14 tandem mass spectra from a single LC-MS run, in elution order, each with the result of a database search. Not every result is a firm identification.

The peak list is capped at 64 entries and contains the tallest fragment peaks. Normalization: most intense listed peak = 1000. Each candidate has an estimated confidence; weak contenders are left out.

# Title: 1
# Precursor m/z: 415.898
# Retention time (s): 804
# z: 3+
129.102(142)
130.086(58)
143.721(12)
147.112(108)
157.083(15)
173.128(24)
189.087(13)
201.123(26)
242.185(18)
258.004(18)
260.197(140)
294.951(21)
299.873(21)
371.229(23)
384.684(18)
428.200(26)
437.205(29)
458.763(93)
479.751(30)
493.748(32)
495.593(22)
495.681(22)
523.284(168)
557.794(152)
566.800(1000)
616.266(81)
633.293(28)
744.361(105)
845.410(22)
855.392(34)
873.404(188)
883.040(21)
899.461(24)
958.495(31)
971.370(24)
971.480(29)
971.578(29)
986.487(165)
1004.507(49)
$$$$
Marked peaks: 129.102 -> y1-H2O; 130.086 -> y1-NH3; 147.112 -> y1; 173.128 -> a2; 201.123 -> b2; 242.185 -> y2-H2O; 260.197 -> y2; 371.229 -> y3-H2O; 458.763 -> y7++; 493.748 -> b8++; 523.284 -> y8++; 557.794 -> y9-H2O++; 566.800 -> y9++; 958.495 -> a8; 986.487 -> b8
Top candidate: LSEQRDKELK
Certainty: strong, 90%
Could also be: none found
Matched intensity: 71% | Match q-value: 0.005 | Protein's organism: Spironucleus salmonicida

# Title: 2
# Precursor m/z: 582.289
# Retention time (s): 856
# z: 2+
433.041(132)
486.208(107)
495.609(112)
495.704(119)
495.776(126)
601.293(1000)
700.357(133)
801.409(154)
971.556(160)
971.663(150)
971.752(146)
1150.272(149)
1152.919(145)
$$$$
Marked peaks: 601.293 -> y5; 700.357 -> y6; 801.409 -> y7
Top candidate: YAQTVPNNEK
Certainty: strong, 90%
Could also be: none found
Matched intensity: 49% | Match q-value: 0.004 | Protein's organism: Spironucleus salmonicida

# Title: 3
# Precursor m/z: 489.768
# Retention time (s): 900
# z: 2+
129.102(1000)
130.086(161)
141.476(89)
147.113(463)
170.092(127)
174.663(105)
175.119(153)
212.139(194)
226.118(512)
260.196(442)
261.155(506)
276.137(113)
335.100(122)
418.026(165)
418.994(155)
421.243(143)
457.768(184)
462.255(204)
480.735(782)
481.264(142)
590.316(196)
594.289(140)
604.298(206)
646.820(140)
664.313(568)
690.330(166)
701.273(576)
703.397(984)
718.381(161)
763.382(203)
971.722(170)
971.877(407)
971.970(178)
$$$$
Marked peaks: 129.102 -> y1-H2O; 130.086 -> y1-NH3; 147.113 -> y1; 212.139 -> b2-CH4SO; 261.155 -> y2; 276.137 -> b2; 457.768 -> precursor-CH4SO++; 590.316 -> y5; 703.397 -> y6; 718.381 -> b6
Top candidate: M[Oxidation]KLDTLNK
Certainty: moderate, 80%
Could also be: none found

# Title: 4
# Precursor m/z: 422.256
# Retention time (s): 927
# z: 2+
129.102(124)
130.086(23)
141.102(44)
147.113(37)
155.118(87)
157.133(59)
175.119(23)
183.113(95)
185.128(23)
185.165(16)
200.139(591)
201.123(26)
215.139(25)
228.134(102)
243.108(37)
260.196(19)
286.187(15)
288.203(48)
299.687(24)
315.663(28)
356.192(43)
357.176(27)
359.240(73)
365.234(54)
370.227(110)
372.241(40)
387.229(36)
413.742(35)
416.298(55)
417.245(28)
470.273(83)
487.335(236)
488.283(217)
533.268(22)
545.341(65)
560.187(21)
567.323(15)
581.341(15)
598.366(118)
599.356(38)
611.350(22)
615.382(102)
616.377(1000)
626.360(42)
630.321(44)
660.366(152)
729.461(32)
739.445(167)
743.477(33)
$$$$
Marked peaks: 129.102 -> y1-H2O; 130.086 -> y1-NH3; 147.113 -> y1; 157.133 -> internal AL-CO; 185.128 -> internal AL; 200.139 -> a2; 228.134 -> b2; 286.187 -> y2-NH3; 299.687 -> y5-H2O++; 357.176 -> b3; 365.234 -> y6++; 413.742 -> precursor-NH3++; 416.298 -> y3; 470.273 -> internal EALR; 487.335 -> y4; 598.366 -> y5-H2O; 599.356 -> y5-NH3; 616.377 -> y5; 729.461 -> y6
Top candidate: NIEALRK
Certainty: moderate, 75%
Could also be: none found

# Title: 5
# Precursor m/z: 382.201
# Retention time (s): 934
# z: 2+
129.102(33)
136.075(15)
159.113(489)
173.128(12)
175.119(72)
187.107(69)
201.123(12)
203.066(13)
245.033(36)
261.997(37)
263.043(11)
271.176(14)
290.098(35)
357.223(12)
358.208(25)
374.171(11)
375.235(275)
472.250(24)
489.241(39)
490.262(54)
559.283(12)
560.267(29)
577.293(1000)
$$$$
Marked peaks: 159.113 -> a2; 173.128 -> internal SL-CO; 175.119 -> y1; 187.107 -> b2; 201.123 -> internal SL; 203.066 -> internal SD; 271.176 -> y2-NH3; 290.098 -> internal SDS; 357.223 -> y3-H2O; 358.208 -> y3-NH3; 375.235 -> y3; 472.250 -> y4-H2O; 490.262 -> y4; 559.283 -> y5-H2O; 560.267 -> y5-NH3; 577.293 -> y5
Top candidate: SVSDSLR
Certainty: strong, 90%
Could also be: none found
Matched intensity: 92% | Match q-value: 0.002

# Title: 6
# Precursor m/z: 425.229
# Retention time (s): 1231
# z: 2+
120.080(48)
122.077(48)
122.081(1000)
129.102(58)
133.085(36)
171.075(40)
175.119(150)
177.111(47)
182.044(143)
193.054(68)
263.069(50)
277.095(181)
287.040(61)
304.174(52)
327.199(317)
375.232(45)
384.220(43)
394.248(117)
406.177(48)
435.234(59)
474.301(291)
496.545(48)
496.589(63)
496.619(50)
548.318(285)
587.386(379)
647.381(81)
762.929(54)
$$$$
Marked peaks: 175.119 -> y1; 263.069 -> b2; 375.232 -> y3; 474.301 -> y4; 587.386 -> y5
Top candidate: DM[Oxidation]LVLSR
Certainty: strong, 85%
Could also be: none found
Matched intensity: 24% | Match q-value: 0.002

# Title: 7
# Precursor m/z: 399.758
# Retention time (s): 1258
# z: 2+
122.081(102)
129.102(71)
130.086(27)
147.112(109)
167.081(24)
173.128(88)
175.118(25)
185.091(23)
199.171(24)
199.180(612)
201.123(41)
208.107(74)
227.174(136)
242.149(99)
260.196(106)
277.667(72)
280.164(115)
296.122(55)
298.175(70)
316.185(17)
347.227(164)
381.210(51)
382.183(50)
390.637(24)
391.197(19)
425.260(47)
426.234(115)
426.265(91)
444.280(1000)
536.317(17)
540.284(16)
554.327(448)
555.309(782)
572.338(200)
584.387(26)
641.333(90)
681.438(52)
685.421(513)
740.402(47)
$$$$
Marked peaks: 129.102 -> y1-H2O; 130.086 -> y1-NH3; 147.112 -> y1; 167.081 -> internal PS-H2O; 185.091 -> internal PS; 199.180 -> a2; 227.174 -> b2; 242.149 -> internal LQ; 260.196 -> y2; 277.667 -> y5-H2O++; 280.164 -> internal PSL-H2O; 298.175 -> internal PSL; 347.227 -> y3; 426.234 -> internal LQPS; 426.265 -> y4-H2O; 444.280 -> y4; 554.327 -> y5-H2O; 555.309 -> y5-NH3; 572.338 -> y5; 685.421 -> y6
Top candidate: ILQPSLK
Certainty: very strong, 98%
Could also be: none found
Matched intensity: 85% | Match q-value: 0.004 | Protein's organism: Spironucleus salmonicida
Probably co-isolated: LSGVTVTDLHR [z=3] - 175.118 -> y1; 201.123 -> b2; 425.260 -> y3; 540.284 -> y4; 641.333 -> y5; 740.402 -> y6

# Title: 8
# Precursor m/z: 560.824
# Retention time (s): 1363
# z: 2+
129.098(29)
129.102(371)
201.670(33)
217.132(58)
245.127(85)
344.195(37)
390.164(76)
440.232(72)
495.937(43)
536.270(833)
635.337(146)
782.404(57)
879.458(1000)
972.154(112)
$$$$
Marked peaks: 129.102 -> y1-H2O; 217.132 -> internal PF-CO; 245.127 -> internal PF; 344.195 -> internal PFV; 390.164 -> internal PYE; 440.232 -> y7++; 536.270 -> y4; 635.337 -> y5; 782.404 -> y6; 879.458 -> y7
Top candidate: IKPFVPYEK
Certainty: strong, 90%
Could also be: none found
Matched intensity: 93% | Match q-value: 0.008 | Protein's organism: Spironucleus salmonicida

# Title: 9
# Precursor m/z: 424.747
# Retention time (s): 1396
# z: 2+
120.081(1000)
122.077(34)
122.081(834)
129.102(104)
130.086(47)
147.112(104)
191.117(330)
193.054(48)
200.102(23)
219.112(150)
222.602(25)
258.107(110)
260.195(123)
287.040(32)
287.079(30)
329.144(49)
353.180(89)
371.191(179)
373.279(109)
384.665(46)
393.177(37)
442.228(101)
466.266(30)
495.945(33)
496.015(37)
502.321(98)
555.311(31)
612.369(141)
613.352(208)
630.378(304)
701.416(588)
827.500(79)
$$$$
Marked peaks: 120.081 -> immonium F; 129.102 -> y1-H2O; 130.086 -> y1-NH3; 147.112 -> y1; 191.117 -> a2; 200.102 -> internal AQ; 219.112 -> b2; 258.107 -> internal QE; 260.195 -> y2; 329.144 -> internal AQE; 353.180 -> internal QEL-H2O; 371.191 -> internal QEL; 373.279 -> y3; 442.228 -> internal AQEL; 502.321 -> y4; 612.369 -> y5-H2O; 613.352 -> y5-NH3; 630.378 -> y5; 701.416 -> y6
Top candidate: FAQELLK
Certainty: very strong, 99%
Could also be: none found
Matched intensity: 75% | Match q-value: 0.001

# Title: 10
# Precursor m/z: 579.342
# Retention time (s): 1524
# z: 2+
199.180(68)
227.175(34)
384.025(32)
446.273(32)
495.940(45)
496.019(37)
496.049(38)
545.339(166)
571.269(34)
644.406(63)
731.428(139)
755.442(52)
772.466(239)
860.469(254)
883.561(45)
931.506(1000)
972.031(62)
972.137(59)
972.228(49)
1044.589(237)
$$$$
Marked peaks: 199.180 -> a2; 227.175 -> b2; 731.428 -> y6; 860.469 -> y7; 931.506 -> y8; 1044.589 -> y9
Top candidate: ILAEEQLLTK
Certainty: strong, 90%
Could also be: none found
Matched intensity: 64% | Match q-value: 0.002 | Protein's organism: Spironucleus salmonicida

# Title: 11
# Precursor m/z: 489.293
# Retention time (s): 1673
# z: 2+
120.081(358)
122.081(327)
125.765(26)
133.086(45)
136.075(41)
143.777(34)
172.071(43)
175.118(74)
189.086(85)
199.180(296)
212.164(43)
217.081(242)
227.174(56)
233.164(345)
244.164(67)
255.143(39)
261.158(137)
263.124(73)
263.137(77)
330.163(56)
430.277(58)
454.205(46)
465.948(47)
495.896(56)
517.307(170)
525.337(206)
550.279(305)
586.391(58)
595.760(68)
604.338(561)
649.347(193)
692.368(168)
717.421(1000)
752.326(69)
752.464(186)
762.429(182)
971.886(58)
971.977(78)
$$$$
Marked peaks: 120.081 -> immonium F; 175.118 -> y1; 233.164 -> a2; 261.158 -> b2; 517.307 -> y5; 604.338 -> y6; 717.421 -> y7
Top candidate: LFLSGATLR
Certainty: strong, 85%
Could also be: none found
Matched intensity: 44% | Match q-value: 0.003 | Protein's organism: Spironucleus salmonicida

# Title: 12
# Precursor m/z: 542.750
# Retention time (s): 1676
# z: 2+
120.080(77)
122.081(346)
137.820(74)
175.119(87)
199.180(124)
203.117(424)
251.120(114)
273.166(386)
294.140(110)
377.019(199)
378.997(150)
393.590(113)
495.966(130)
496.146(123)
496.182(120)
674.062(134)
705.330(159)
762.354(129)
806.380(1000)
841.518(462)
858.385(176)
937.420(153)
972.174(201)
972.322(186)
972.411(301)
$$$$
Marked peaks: 120.080 -> immonium F; 175.119 -> y1; 251.120 -> a2; 705.330 -> y5; 806.380 -> y6; 937.420 -> y7
Top candidate: FMTYYGFR
Certainty: strong, 90%
Could also be: none found
Matched intensity: 29% | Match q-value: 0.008 | Protein's organism: Spironucleus salmonicida

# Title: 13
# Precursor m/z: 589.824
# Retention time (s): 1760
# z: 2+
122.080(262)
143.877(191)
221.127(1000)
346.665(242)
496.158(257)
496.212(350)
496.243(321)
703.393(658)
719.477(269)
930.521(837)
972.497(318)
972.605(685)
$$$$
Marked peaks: 221.127 -> a2; 703.393 -> y6; 930.521 -> y8
Top candidate: TFNLLDSQLK
Certainty: weak, 60%
Could also be: none found

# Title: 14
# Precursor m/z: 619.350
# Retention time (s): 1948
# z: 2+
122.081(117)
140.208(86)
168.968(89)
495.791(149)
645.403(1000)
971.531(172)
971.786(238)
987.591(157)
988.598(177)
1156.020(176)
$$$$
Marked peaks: 645.403 -> y5; 987.591 -> y8; 988.598 -> y8 iso1
Top candidate: SYTQIPIFLR
Certainty: weak, 60%
Could also be: none found

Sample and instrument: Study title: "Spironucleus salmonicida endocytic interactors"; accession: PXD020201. Sample: Spironucleus salmonicida. Digestion: trypsin. Note that the instrument was Orbitrap Fusion Lumos.